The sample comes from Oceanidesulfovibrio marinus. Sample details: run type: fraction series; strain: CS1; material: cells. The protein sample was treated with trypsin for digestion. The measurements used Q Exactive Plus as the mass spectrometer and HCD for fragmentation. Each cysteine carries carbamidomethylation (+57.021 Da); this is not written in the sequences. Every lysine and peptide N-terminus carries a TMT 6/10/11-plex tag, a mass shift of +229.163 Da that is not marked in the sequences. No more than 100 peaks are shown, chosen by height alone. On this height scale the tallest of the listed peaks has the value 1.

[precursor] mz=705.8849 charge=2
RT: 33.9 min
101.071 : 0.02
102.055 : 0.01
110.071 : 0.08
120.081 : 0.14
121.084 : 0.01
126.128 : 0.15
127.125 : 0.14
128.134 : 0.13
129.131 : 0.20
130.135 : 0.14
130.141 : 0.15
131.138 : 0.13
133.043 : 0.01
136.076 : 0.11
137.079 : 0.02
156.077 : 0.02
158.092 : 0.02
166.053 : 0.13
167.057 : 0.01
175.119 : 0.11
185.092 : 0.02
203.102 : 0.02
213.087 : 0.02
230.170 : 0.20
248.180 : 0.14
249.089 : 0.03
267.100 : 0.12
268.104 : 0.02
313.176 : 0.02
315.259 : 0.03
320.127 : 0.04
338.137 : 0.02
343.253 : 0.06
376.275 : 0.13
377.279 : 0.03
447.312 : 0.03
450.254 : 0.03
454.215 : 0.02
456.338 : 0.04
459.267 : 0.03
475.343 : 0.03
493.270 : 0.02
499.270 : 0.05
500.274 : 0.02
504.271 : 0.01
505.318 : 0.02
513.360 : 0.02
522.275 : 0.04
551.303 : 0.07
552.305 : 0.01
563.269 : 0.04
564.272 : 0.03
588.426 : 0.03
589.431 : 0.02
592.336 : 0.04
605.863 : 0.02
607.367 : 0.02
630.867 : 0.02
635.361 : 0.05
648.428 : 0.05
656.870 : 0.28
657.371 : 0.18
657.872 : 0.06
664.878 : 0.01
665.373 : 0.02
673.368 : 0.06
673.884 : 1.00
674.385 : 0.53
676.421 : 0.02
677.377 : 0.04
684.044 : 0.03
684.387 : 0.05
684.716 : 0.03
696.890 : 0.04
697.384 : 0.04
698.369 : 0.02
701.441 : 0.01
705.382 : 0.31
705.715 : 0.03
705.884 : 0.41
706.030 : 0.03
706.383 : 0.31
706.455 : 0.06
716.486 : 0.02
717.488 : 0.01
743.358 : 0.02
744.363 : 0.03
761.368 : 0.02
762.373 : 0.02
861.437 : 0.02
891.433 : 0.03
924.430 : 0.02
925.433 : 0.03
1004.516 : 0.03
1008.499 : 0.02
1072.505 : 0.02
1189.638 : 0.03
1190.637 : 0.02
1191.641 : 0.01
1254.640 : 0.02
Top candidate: LLGYM[Oxidation]ENGIR (90%)
Mods: oxidation on M5
Chemical formula: C59[13C]4H104N15[15N]O18S
Theoretical neutral mass: 1409.7540 Da
Matched intensity: 56%
Cleavages seen: 6 of 9
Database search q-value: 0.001
Neutral mass: 1409.755 Da
Fragment ions:
ion	m/z
precursor-CH4SO 2+	673.884
precursor-CH4SO 2+ isotope	674.385
precursor 2+	705.884
precursor 2+ isotope	706.383
cleaved tag	230.170
reporter ion	129.131
reporter ion	130.141
reporter ion	126.128
reporter ion	130.135
reporter ion	127.125
reporter ion	128.134
reporter ion	131.138
y1	175.119
immonium Y	136.076
b1	343.253
a4	648.428
b2	456.338
y8-CH4SO	891.433
a1	315.259
y4	459.267
y9-CH4SO	1004.516
y1-NH3	158.092
b4	676.421
b3	513.360
immonium Y isotope	137.079
immonium E	102.055